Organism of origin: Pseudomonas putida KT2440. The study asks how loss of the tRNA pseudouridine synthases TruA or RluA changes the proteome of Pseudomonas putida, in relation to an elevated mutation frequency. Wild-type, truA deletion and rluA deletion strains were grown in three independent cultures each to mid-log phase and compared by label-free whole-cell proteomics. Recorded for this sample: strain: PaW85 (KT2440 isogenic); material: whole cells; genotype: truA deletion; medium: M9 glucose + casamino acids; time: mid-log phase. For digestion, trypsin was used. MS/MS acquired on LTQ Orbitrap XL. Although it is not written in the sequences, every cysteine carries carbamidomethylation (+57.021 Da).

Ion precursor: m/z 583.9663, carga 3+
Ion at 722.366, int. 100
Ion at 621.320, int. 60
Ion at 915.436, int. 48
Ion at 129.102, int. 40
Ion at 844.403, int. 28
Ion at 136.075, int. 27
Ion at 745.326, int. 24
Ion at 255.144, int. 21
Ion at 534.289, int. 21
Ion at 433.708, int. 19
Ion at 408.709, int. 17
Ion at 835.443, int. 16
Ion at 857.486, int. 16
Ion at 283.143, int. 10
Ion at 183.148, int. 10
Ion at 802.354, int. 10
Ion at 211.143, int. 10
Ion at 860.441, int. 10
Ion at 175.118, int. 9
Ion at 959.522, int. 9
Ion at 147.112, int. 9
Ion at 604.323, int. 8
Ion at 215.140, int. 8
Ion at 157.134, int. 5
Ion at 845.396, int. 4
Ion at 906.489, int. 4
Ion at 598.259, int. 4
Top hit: LSMHEFVALTSTNTAK
ID confidence: 0.99
Elemental formula: C76H124N20O25S
Theoretical neutral mass: 1748.8767 Da
Precursor mass error: +0.2 ppm
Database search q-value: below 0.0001
Order not fixed by the main ion series: L1-E5, T12-A15
Assigned peaks:
722.366  y7
621.320  y6
915.436  b8
129.102  y1-H2O
844.403  b7
745.326  b6
534.289  y5
835.443  y8
147.112  y1
215.140  internal LT
906.489  y9
598.259  b5